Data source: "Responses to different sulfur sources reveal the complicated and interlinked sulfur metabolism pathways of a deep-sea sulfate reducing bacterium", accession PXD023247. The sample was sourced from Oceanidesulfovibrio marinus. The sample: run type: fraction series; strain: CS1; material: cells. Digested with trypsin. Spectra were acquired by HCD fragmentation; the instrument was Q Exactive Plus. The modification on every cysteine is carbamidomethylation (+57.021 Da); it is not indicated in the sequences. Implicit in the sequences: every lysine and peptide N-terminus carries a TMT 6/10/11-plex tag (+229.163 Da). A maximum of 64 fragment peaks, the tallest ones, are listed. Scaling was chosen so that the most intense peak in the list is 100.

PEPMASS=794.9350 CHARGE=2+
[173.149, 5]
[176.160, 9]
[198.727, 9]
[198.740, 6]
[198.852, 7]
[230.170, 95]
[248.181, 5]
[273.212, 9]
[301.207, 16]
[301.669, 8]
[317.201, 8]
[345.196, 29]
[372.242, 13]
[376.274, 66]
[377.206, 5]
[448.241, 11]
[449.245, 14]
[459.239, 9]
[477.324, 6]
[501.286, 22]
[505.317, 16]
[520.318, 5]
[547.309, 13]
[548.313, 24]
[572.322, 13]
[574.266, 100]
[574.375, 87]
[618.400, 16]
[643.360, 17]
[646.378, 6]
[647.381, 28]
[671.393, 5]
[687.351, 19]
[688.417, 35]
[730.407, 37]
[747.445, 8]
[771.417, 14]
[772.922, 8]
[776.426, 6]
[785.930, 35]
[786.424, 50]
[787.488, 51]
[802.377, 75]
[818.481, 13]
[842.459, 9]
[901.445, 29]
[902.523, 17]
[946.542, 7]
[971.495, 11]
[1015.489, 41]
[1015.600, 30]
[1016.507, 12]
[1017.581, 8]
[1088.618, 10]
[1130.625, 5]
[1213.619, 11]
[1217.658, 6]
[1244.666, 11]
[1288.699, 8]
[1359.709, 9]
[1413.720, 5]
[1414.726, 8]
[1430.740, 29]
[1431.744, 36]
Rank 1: DNDIDVNPTK (prob. 99%)
Modified residues: only the fixed ones
Molecular formula: C62[13C]8H115N15[15N]2O24
Monoisotopic mass: 1587.8510 Da
Mass error: +2.8 ppm
Backbone bonds with an ion: 9 of 9
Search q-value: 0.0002
Organism: Oceanidesulfovibrio marinus
Neutral mass: 1587.855 Da
Order not shown by the fragments: none
Assignments:
[173.149, 5] (n/a)
[176.160, 9] (n/a)
[198.727, 9] (n/a)
[198.740, 6] (n/a)
[198.852, 7] (n/a)
[230.170, 95] (tag ion)
[248.181, 5] (n/a)
[273.212, 9] (n/a)
[301.207, 16] (n/a)
[301.669, 8] (n/a)
[317.201, 8] (a1)
[345.196, 29] (b1)
[372.242, 13] (n/a)
[376.274, 66] (y1)
[377.206, 5] (n/a)
[448.241, 11] (n/a)
[449.245, 14] (n/a)
[459.239, 9] (b2)
[477.324, 6] (y2)
[501.286, 22] (n/a)
[505.317, 16] (n/a)
[520.318, 5] (n/a)
[547.309, 13] (n/a)
[548.313, 24] (n/a)
[572.322, 13] (n/a)
[574.266, 100] (b3)
[574.375, 87] (y3)
[618.400, 16] (n/a)
[643.360, 17] (n/a)
[646.378, 6] (n/a)
[647.381, 28] (n/a)
[671.393, 5] (y4-NH3)
[687.351, 19] (b4)
[688.417, 35] (y4)
[730.407, 37] (n/a)
[747.445, 8] (n/a)
[771.417, 14] (n/a)
[772.922, 8] (n/a)
[776.426, 6] (n/a)
[785.930, 35] (precursor-H2O++)
[786.424, 50] (precursor-NH3++)
[787.488, 51] (y5)
[802.377, 75] (b5)
[818.481, 13] (n/a)
[842.459, 9] (n/a)
[901.445, 29] (b6)
[902.523, 17] (n/a)
[946.542, 7] (n/a)
[971.495, 11] (n/a)
[1015.489, 41] (b7)
[1015.600, 30] (y7)
[1016.507, 12] (n/a)
[1017.581, 8] (n/a)
[1088.618, 10] (n/a)
[1130.625, 5] (y8)
[1213.619, 11] (n/a)
[1217.658, 6] (n/a)
[1244.666, 11] (y9)
[1288.699, 8] (n/a)
[1359.709, 9] (n/a)
[1413.720, 5] (n/a)
[1414.726, 8] (n/a)
[1430.740, 29] (n/a)
[1431.744, 36] (n/a)